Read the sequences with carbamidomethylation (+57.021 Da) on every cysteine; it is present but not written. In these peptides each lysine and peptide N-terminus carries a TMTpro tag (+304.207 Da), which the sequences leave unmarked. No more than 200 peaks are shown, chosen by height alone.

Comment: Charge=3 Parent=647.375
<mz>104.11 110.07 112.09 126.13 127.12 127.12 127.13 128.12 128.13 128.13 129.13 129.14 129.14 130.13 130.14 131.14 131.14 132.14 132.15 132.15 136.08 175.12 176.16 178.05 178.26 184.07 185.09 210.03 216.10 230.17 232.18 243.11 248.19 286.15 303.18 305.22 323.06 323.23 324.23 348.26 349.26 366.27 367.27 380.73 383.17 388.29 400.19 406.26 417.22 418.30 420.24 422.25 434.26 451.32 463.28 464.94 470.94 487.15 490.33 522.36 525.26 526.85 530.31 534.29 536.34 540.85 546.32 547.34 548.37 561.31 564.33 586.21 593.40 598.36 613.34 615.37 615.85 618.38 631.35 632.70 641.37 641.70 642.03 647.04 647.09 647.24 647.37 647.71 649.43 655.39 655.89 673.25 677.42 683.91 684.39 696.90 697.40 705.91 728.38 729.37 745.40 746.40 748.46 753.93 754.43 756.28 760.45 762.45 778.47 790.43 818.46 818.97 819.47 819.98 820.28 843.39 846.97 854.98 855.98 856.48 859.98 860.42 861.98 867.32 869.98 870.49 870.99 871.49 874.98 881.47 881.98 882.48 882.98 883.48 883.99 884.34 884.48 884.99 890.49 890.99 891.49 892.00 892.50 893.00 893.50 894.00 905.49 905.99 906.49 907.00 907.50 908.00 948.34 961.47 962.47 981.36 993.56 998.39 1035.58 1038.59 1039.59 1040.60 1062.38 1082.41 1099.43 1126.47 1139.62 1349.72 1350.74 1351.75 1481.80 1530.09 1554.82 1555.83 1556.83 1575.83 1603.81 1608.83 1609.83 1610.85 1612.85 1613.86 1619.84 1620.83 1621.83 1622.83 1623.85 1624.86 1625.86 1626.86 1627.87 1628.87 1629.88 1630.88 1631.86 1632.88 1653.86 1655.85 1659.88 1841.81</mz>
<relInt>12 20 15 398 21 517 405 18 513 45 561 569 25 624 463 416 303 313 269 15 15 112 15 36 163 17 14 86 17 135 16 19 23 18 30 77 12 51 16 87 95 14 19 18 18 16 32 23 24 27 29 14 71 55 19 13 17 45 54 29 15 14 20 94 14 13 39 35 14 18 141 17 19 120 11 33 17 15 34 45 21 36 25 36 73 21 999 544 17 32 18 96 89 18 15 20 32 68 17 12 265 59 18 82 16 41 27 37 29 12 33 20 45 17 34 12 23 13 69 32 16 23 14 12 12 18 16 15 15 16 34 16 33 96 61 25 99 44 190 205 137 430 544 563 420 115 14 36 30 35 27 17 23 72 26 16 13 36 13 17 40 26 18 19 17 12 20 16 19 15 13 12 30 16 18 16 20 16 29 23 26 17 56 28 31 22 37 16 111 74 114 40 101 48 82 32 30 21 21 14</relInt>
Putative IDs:
* ELKTDNTLNQR | almost certain, 99%
Modified residues: only the fixed ones; Formula: C70[13C]14H144N20[15N]4O27; Monoisotopic mass: 1939.0984 Da; From protein: Polypyrimidine tract-binding protein 2 (Ptbp2, Q91Z31); Species: Mus musculus
Peak assignments: 112.09 = Imm-R-NH3, 126.13 = reporter, 127.12 = reporter, 127.12 = reporter, 127.13 = reporter, 128.12 = reporter, 128.13 = reporter, 128.13 = reporter, 129.13 = reporter, 129.14 = reporter, 129.14 = reporter, 130.13 = reporter, 130.14 = reporter, 131.14 = reporter, 131.14 = reporter, 132.14 = reporter, 132.15 = reporter, 132.15 = reporter, 175.12 = y1, 286.15 = y2-NH3, 303.18 = y2, 305.22 = whole tag, 400.19 = y3-NH3, 406.26 = a1, 417.22 = y3, 434.26 = b1, 490.33 = b3 2+, 530.31 = y4, 540.85 = b4 2+, 547.34 = b2, 598.36 = b5 2+, 613.34 = y5-H2O, 631.35 = y5, 641.37 = p-H2O 3+, 641.70 = p-NH3 3+, 642.03 = p-NH3 3+ isotope, 647.37 = p 3+, 647.71 = p 3+ isotope, 655.39 = b6 2+, 655.89 = b6 2+ isotope, 696.90 = b7-H2O 2+, 697.40 = b7-H2O 2+ isotope, 705.91 = b7 2+, 728.38 = y6-NH3, 729.37 = y6-NH3 isotope, 745.40 = y6, 746.40 = y6 isotope, 753.93 = y10 2+, 754.43 = y10 2+ isotope, 762.45 = b8 2+, 819.47 = b9 2+, 819.98 = b9 2+ isotope, 860.42 = y7, 961.47 = y8, 962.47 = y8 isotope

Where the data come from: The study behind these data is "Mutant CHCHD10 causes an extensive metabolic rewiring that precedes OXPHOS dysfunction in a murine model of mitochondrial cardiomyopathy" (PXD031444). The sample was obtained from Mus musculus. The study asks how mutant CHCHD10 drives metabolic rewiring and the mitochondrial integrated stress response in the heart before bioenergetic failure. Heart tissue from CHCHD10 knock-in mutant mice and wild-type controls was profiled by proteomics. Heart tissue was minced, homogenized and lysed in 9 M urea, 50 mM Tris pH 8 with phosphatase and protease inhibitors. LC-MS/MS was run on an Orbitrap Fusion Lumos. Experimental condition: material: heart. Digest: trypsin. Mass spectrometer Orbitrap Fusion Lumos, fragmentation HCD.